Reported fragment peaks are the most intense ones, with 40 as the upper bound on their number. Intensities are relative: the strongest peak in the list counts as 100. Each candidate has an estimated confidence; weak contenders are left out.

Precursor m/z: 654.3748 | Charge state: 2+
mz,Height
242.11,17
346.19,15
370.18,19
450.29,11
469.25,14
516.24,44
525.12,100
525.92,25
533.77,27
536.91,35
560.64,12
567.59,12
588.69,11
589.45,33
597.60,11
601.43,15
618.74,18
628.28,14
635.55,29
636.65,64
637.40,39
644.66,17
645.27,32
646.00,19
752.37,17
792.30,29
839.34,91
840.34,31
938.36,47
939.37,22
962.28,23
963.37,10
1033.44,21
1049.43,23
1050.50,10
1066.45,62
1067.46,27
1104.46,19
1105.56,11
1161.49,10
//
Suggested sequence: LQQVSVHGLAAGK, almost certain, 99%
PTMs: none; Intensity explained: 58%; Cleavages seen: 9 of 12; Source protein: Peroxiredoxin-2C (PRXIIC, Q9FR35); Species: Oryza sativa; Neutral mass: 1306.735 Da; Residues the ladder does not order: L1-Q2, V6-H7, G8-L9
Ion assignments:
839.34 → y9
1066.45 → y11
938.36 → y10
516.24 → y6
645.27 → parent-H2O²⁺
840.34 → y9 M+1
792.30 → b7
533.77 → y11²⁺
1067.46 → y11 M+1
1049.43 → y11-NH3
962.28 → b9
939.37 → y10 M+1
1033.44 → b10
370.18 → b3
1104.46 → b11
242.11 → b2
752.37 → y8
346.19 → y4
469.25 → b4
588.69 → y12-H2O²⁺
1105.56 → b11 M+1
1161.49 → b12
963.37 → b9 M+1
1050.50 → y11-NH3 M+1

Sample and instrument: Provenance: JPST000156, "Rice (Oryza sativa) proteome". The sample under study is from Oryza sativa. Sample details: material: undifferentiated cultured cells; extract: tryptic digest. Enzyme: trypsin. Mass spectrometer used: LTQ Orbitrap. MS2 resolution: low (0.5 m/z tolerance).